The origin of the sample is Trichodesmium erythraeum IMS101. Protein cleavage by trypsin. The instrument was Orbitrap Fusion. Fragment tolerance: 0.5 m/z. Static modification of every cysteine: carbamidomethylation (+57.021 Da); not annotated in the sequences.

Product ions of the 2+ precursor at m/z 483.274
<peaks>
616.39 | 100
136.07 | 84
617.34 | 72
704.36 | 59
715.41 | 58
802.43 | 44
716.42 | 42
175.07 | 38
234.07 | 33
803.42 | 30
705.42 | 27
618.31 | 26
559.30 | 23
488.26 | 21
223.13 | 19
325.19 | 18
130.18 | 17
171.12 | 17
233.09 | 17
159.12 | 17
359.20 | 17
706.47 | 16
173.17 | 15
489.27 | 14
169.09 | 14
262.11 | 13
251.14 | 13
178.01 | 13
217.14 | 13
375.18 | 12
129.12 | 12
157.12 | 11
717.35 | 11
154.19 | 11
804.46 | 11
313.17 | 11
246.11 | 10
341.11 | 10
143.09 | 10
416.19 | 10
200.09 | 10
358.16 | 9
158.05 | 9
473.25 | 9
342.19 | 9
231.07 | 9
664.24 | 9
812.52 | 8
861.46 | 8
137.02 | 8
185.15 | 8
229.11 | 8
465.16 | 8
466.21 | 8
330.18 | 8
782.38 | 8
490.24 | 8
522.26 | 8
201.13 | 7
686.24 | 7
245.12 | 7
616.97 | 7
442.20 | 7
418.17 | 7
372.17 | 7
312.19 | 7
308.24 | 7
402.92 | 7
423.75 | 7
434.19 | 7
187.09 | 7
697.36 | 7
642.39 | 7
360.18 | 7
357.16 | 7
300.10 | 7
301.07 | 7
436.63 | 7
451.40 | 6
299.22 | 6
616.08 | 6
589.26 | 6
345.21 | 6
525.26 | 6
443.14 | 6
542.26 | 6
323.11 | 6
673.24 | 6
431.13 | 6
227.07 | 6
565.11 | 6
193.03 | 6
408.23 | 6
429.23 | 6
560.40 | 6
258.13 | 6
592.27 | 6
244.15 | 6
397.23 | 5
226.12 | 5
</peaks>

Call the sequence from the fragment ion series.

The precursor ion at m/z 483.274 carries charge 2+, so its neutral mass is 964.533 Da.

y series, reading in from the C-terminus, initial value water plus a proton (19.018):
y1 175.07: +156.05 = R
y2 246.11: +71.04 = A
y3 359.20: +113.09 = L/I
y5 559.30: +200.10 = perhaps A + E, or L/I + S, or T + V (order unknown)
y6 616.39: +57.09 = G
y7 715.41: +99.02 = V
y8 802.43: +87.02 = S
MH+ minus the last y ion: 163.11 = Y

From these steps alone: YSVG<200.10>LAR. Each L may be isoleucine.

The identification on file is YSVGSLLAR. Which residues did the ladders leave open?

200.10: SL, 200.116 by calculation
Whole peptide: calculated 964.534 Da, measured 964.533.

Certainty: 99%
Annotated peaks:
ion	m/z
y1	175.07
y2	246.11
y3	359.20
y5	559.30
y6	616.39
y7	715.41
y7++	358.16
y8	802.43
b2	251.14
y1-H2O	157.12
y2-NH3	229.11
y5-NH3	542.26
y7-H2O	697.36
b2-H2O	233.09
b6-H2O	589.26
a2	223.13
y5 isotope	560.40